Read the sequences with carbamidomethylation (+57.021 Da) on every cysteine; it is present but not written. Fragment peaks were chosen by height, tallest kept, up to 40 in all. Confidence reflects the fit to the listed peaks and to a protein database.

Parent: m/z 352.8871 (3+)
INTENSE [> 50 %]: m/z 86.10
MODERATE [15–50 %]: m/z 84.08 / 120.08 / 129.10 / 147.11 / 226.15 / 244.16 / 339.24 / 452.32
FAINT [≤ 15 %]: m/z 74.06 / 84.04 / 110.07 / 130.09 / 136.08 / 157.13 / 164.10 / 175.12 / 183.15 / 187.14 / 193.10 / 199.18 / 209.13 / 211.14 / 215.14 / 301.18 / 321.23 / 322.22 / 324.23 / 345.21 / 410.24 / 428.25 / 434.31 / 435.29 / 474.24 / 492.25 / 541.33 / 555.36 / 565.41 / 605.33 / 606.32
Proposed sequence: KPLILM(ox)TPK, probability 99%
Error: -1.7 ppm; Cleavages seen: 7 of 8; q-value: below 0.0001; Precursor neutral mass: 1055.639 Da; Order not shown by the fragments: K1-P2
Peaks accounted for: 74.06 y1++, 84.08 immonium K-NH3, 86.10 immonium L/I, 129.10 y1-H2O, 130.09 y1-NH3, 147.11 y1, 164.10 y3-H2O++, 183.15 int. PL-CO, 209.13 b2-NH3, 211.14 int. PL, 226.15 b2, 244.16 y2, 321.23 b3-H2O, 324.23 int. PLI, 339.24 b3, 345.21 y3, 428.25 y4-CH4SO, 434.31 b4-H2O, 435.29 b4-NH3, 452.32 b4, 474.24 y4-H2O, 492.25 y4, 541.33 y5-CH4SO, 565.41 b5, 605.33 y5

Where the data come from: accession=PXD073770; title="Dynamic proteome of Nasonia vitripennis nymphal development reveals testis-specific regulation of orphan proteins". The sample was taken from Nasonia vitripennis. Protein cleavage by trypsin. The peptides were measured on Q Exactive HF.